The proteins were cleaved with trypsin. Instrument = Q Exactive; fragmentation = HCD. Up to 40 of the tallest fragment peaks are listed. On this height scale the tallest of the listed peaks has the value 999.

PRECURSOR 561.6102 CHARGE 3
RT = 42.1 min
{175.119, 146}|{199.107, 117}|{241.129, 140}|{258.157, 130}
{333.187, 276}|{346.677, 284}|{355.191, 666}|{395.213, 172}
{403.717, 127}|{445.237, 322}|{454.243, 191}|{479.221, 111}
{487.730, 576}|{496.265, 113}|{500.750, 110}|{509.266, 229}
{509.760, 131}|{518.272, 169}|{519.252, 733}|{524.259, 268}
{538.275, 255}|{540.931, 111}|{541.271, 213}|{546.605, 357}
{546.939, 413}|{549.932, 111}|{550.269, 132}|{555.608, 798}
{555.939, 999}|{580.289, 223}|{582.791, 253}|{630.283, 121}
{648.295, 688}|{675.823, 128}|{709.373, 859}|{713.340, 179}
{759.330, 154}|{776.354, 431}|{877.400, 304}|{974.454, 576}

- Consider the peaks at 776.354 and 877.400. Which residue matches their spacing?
  The interval measures 101.046 and matches threonine (T), residue mass 101.048.

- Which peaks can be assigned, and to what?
  175.12  y1
199.11  PT internal
241.13  b2-NH3
258.16  b2
333.19  y3
346.68  b5-NH3(2+)
355.19  b5(2+)
395.21  b3
403.72  b6(2+)
445.24  b7-H2O(2+)
454.24  b7(2+)
479.22  y9-NH3(2+)
487.73  y9(2+)
496.27  a4
509.27  b8-H2O(2+)
509.76  b8-NH3(2+)
518.27  b8(2+)
519.25  y5
524.26  b4
555.61  parent-H2O(3+)
555.94  parent-NH3(3+)
580.29  y10(2+)
582.79  b9(2+)
630.28  y6-H2O
648.30  y6
675.82  b11(2+)
709.37  b5
713.34  y12(2+)
759.33  y7-NH3
776.35  y7
877.40  y8
974.45  y9

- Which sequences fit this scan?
  TRHEK(cam)PTQEGETGR
Assignment confidence: fairly confident

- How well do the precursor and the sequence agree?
  -2.6 ppm, based on a calculated m/z of 561.6117.

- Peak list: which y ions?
  y1, y3, y5, y6, y7, y8, y9, y10 and y12.